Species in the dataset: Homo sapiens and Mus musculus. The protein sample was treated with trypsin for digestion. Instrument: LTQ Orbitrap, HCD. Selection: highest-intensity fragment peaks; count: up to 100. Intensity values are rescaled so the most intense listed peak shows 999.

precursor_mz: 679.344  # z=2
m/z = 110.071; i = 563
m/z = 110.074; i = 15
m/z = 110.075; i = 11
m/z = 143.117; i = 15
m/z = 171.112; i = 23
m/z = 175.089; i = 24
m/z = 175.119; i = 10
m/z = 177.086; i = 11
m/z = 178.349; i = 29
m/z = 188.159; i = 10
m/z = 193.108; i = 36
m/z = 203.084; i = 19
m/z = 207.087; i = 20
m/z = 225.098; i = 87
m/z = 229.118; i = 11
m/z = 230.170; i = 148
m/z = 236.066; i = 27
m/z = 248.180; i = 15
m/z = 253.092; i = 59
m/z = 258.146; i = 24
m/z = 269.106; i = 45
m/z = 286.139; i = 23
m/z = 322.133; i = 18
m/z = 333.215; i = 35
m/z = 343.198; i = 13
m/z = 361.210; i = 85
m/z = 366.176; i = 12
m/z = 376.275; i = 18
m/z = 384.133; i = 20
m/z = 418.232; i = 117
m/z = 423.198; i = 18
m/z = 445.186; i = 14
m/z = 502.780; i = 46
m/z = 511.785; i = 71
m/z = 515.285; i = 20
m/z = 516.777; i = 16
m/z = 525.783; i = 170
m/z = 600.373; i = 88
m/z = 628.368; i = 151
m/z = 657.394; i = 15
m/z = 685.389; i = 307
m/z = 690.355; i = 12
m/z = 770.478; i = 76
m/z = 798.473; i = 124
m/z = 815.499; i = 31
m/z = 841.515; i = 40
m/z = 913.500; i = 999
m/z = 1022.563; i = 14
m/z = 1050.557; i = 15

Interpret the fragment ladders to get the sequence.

For the precursor at m/z 679.344 in charge state 2+, the neutral mass is 1356.673 Da.

Series: b; read from: N-terminus; start: a proton (1.007):
b1 361.210: +360.203 = M with the terminal +229.16
b2 418.232: +57.022 = G
b3 515.285: +97.053 = P
b4 628.368: +113.083 = L/I
b5 685.389: +57.021 = G
b6 798.473: +113.084 = L/I
b7 913.500: +115.027 = D
b8 1050.557: +137.057 = H
Remainder from the last b ion to MH+ minus water: 289.11 = residues not identified by this step

Together the steps give [TMT6plex]-MGPLGLDH[gap 289.11], with each open stretch written as its mass. L = Leu or Ile.

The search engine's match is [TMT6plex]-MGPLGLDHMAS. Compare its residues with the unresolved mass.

289.11 Da is MAS, whose residues add up to 289.110.
The whole peptide comes to 1356.673 Da, against 1356.673 measured.

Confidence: 99%
Assigned peaks: 110.071 is H immonium; 143.117 is internal LG-CO; 171.112 is internal LG; 175.089 is internal MA-CO; 177.086 is y2; 203.084 is internal MA; 225.098 is internal DH-CO; 229.118 is internal LD; 230.170 is intact tag; 253.092 is internal DH; 269.106 is internal HM; 286.139 is internal GLD; 333.215 is a1; 361.210 is b1; 366.176 is internal LDH; 384.133 is internal DHM; 418.232 is b2; 423.198 is internal GLDH; 445.186 is y4; 515.285 is b3; 516.777 is b8-H2O++; 525.783 is b8++; 600.373 is a4; 628.368 is b4; 657.394 is a5; 685.389 is b5; 770.478 is a6; 798.473 is b6; 913.500 is b7; 1022.563 is a8; 1050.557 is b8